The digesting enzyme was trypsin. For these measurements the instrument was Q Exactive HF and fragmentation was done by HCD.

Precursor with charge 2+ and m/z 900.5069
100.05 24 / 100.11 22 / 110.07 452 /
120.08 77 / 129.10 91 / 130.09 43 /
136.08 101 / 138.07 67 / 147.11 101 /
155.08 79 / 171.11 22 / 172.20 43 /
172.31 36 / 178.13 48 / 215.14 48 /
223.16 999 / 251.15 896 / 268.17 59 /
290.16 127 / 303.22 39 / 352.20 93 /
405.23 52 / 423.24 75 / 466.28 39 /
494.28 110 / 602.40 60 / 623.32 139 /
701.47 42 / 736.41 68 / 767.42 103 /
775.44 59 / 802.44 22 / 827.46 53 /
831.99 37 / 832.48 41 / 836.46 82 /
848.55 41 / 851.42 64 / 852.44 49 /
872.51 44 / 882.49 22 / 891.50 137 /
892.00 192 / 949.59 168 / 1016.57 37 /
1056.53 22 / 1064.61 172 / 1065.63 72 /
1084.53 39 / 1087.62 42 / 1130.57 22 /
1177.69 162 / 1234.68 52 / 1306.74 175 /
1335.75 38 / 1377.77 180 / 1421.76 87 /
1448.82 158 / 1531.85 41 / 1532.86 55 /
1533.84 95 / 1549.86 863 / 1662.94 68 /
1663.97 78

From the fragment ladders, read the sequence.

Precursor m/z = 900.5069, charge = 2+, neutral mass = 1798.999 Da.

Here is the y series, read from the C-terminus and starting from water plus a proton (19.018):
y1 147.11: +128.09 = K
y2 303.22: +156.11 = R
y 602.40: +299.18 = a gap (could be L/I + W, in either order)
y 701.47: +99.07 = V
y 848.55: +147.08 = F
y 949.59: +101.04 = T
y 1064.61: +115.02 = D
y 1177.69: +113.08 = L/I
y 1306.74: +129.05 = E
y 1377.77: +71.03 = A
y 1448.82: +71.05 = A
y 1549.86: +101.04 = T
y 1662.94: +113.08 = L/I
Difference between MH+ and the last y ion: 137.07 = H

From the N-terminus, the b series, with one proton (1.007) as its origin:
b2 251.15: +250.14 = a gap (could be H + L/I, in either order)
b3 352.20: +101.05 = T
b4 423.24: +71.04 = A
b5 494.28: +71.04 = A
b6 623.32: +129.04 = E
b7 736.41: +113.09 = L/I
b8 851.42: +115.01 = D

So far the sequence reads HLTAAELDTFV{299.18}RK, with masses in place of the unread parts. Each L may be isoleucine.

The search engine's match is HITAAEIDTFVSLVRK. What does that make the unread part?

299.18 = SLV (calculated 299.185)
The whole peptide comes to 1798.994 Da, against 1798.999 measured.

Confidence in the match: 0.99
Fragment ions: 110.07 Imm-H, 120.08 Imm-F, 129.10 y1-H2O, 130.09 y1-NH3, 147.11 y1, 215.14 int(IT), 223.16 a2, 251.15 b2, 303.22 y2, 352.20 b3, 405.23 b4-H2O, 423.24 b4, 466.28 a5, 494.28 b5, 602.40 y5, 623.32 b6, 701.47 y6, 736.41 b7, 775.44 y14++, 827.46 b15++, 831.99 y15++, 832.48 y15++ 13C, 848.55 y7, 851.42 b8, 891.50 parent-H2O++, 892.00 parent-NH3++, 949.59 y8, 1064.61 y9, 1177.69 y10, 1306.74 y11, 1377.77 y12, 1448.82 y13, 1531.85 y14-H2O, 1532.86 y14-NH3, 1549.86 y14, 1662.94 y15